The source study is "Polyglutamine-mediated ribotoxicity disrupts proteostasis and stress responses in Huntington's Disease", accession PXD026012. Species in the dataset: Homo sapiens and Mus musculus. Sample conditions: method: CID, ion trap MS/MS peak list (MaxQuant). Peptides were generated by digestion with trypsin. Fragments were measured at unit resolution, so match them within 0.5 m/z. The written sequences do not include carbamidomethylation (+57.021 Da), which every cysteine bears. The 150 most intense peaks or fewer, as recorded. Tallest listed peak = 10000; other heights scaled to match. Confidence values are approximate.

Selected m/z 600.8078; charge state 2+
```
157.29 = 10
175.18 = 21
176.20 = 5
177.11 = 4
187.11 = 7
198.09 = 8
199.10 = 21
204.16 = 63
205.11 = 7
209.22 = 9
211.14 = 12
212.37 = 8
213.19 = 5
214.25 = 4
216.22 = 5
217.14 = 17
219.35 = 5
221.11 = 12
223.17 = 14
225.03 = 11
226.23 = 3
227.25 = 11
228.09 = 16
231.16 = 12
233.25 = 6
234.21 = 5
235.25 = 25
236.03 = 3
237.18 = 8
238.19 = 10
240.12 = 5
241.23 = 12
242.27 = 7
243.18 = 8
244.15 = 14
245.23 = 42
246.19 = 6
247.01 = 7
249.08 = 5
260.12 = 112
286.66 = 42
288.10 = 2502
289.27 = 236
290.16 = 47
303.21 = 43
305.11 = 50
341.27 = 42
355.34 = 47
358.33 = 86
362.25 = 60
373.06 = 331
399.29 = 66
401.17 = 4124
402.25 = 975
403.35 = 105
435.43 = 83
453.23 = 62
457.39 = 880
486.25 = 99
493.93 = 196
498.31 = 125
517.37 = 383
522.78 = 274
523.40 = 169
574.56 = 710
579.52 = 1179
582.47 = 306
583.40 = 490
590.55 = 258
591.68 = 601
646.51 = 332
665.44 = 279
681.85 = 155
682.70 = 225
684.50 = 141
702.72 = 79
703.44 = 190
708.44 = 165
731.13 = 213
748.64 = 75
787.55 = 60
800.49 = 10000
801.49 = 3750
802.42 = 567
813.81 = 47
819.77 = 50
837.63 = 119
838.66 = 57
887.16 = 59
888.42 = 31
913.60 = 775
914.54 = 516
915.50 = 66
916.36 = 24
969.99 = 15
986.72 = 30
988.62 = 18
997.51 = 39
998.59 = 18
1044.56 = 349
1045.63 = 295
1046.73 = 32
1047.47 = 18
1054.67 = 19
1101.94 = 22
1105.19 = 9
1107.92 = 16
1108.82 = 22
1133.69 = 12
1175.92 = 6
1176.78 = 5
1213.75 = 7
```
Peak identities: 517.37 y5; 800.49 y7 +PW; 913.60 y8 +L; 457.39 y8++; 1044.56 y9 +M; 522.78 y9++; 288.10 b2 +[+43.0058]-IM; 401.17 b3 +L; 801.49 y7 iso1; 914.54 y8 iso1
Proposed sequence: [+43.0058]-IMLPWDPTGK [90%]
Bond coverage: 4 of 9
Precursor neutral mass: 1199.601 Da
Residues whose order the peaks leave open: P4-W5, D6-K10